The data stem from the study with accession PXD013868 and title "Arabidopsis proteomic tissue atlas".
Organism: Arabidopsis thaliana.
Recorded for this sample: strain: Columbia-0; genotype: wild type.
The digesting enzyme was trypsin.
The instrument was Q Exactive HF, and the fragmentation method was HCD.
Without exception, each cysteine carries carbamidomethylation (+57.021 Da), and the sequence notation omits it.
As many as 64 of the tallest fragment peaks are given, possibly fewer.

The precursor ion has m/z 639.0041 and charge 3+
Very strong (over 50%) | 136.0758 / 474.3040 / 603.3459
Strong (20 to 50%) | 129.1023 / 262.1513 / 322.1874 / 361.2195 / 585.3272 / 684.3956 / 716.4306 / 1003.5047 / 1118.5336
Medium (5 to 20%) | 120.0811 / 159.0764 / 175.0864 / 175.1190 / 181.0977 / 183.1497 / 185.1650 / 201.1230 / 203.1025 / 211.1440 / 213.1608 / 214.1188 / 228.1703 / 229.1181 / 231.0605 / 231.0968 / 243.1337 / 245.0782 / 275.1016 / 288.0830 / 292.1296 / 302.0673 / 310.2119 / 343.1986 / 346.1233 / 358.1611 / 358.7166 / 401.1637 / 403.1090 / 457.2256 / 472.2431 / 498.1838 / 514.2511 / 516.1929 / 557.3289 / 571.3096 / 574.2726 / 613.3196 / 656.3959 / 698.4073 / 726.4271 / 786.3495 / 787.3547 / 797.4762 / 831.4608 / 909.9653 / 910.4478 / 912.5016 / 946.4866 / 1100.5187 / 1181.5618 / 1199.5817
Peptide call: VKDEIVLDGN[Deamidated]DIELVSR
Match probability: 0.99
Lower-ranked matches: none
Modifications: deamidation on N10
Elemental formula: C82H139N21O31
Calculated mass: 1913.9946 Da
Precursor mass error: -2.1 ppm
Matched intensity: 65%
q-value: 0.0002
Observed mass: 1913.990 Da
Residues the ladder does not order: V1-K2
Interpreted peaks:
175.1190  y1
185.1650  IV-CO internal
201.1230  LD-CO internal
211.1440  b2-NH3
213.1608  IV internal
228.1703  b2
229.1181  LD internal
231.0605  N[Deamidated]D internal
243.1337  EI internal
245.0782  DE internal
262.1513  y2
288.0830  DGN[Deamidated] internal
343.1986  b3
358.1611  DEI internal
358.7166  y6++
361.2195  y3
403.1090  DGN[Deamidated]D internal
472.2431  b4
474.3040  y4
557.3289  a5
585.3272  b5
603.3459  y5
656.3959  a6
684.3956  b6
716.4306  y6
797.4762  b7
831.4608  y7
912.5016  b8
946.4866  y8
1003.5047  y9
1100.5187  y10-H2O
1118.5336  y10
1181.5618  b11-H2O
1199.5817  b11